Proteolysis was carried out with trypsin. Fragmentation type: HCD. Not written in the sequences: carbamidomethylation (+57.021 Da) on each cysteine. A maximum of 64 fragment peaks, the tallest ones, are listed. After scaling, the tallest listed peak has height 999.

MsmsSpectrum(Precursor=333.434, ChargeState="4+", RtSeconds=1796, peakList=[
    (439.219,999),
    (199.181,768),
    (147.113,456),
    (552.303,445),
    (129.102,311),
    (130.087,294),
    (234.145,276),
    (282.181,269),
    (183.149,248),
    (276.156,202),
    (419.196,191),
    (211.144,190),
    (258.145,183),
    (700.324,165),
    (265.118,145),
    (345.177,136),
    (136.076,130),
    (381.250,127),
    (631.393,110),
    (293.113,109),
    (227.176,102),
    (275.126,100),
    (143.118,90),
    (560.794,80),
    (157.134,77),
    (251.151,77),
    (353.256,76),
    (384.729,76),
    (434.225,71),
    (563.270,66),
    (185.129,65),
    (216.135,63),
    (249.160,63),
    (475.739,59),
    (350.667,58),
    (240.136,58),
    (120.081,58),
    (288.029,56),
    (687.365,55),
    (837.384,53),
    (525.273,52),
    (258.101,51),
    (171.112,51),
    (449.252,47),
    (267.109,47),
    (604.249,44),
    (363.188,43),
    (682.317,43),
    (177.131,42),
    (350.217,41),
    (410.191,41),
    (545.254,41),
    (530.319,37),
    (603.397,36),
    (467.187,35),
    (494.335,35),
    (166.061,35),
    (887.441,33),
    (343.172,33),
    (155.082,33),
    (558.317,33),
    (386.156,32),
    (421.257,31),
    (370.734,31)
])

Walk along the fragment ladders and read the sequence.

From precursor m/z 333.434 and charge 4+, the neutral mass comes to 1329.707 Da.

y series | from C-terminus | start H2O + H+ (19.018):
y1 147.113: +128.095 = K
y2 234.145: +87.032 = S
y3 363.188: +129.043 = E
y4 434.225: +71.037 = A
y5 563.270: +129.045 = E
y6 700.324: +137.054 = H
y7 837.384: +137.060 = H
The whole peptide (MH+) lies 493.33 above the last y ion, matching a gap, not read here

b-ion series, N-terminus onward, starting at 1.007 (a proton):
b2 211.144: +210.137 = a gap, perhaps L/I + P
b3 282.181: +71.037 = A
b4 381.250: +99.069 = V
b5 494.335: +113.085 = L/I
b6 631.393: +137.058 = H

What the steps support is [210.137]AVLHHEAESK; they leave the rest open. Mass does not tell L from I, so L stands for either.

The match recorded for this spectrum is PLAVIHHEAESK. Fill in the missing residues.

PL accounts for the 210.137 gap (calc. 210.137).
Total: 1329.704 Da calculated, 1329.707 Da from the precursor.

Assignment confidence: high, 99%
Labelled peaks: 129.10: y(1)-18, 130.09: y(1)-17, 143.12: int AV-28, 147.11: y(1), 157.13: int LA-28, 171.11: int AV, 183.15: a(2), 185.13: int LA, 211.14: b(2), 216.14: y(2)-18, 234.15: y(2), 251.15: int IH, 267.11: int HE, 275.13: int HH, 282.18: b(3), 345.18: y(3)-18, 350.22: int VIH, 350.67: y(6)^2, 353.26: a(4), 363.19: y(3), 381.25: b(4), 384.73: b(7)^2, 410.19: y(7)-18^2, 419.20: y(7)^2, 421.26: int AVIH, 434.23: y(4), 449.25: b(8)^2, 467.19: int HEAE, 475.74: y(8)^2, 494.34: b(5), 525.27: y(9)^2, 545.25: y(5)-18, 560.79: y(10)^2, 563.27: y(5), 603.40: a(6), 631.39: b(6), 682.32: y(6)-18, 700.32: y(6), 837.38: y(7)